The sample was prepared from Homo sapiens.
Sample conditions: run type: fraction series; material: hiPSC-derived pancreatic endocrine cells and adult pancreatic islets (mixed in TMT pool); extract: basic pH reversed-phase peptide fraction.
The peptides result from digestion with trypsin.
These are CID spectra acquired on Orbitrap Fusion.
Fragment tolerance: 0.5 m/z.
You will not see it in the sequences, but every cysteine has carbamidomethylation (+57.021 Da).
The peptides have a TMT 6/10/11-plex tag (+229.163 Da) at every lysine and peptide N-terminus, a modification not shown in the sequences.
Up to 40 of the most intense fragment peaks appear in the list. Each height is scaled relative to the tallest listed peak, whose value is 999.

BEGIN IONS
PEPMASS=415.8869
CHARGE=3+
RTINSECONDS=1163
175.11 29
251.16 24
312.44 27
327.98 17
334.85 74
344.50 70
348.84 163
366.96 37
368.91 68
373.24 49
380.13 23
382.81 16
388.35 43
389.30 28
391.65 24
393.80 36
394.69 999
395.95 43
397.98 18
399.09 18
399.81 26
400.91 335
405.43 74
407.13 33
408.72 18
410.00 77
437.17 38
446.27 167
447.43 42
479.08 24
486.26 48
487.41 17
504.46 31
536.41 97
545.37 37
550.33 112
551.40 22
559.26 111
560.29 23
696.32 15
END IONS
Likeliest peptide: SELHLM[Oxidation]DR
How sure: confident, 99%
PTMs: oxidation on M6 | Monoisotopic mass: 1244.6386 Da | Error: +0.2 ppm | Explained intensity: 37% | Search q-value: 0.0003 | Observed mass: 1244.639 Da
Peak labels:
| m/z | ion |
|---|---|
| 175.11 | y1 |
| 437.17 | y3 |
| 550.33 | y4 |
| 400.91 | y6²⁺ |
| 446.27 | b2 |
| 559.26 | b3 |
| 696.32 | b4 |
| 348.84 | b4²⁺ |
| 536.41 | b7²⁺ |
| 447.43 | b2 iso1 |
| 551.40 | y4 iso1 |
| 560.29 | b3 iso1 |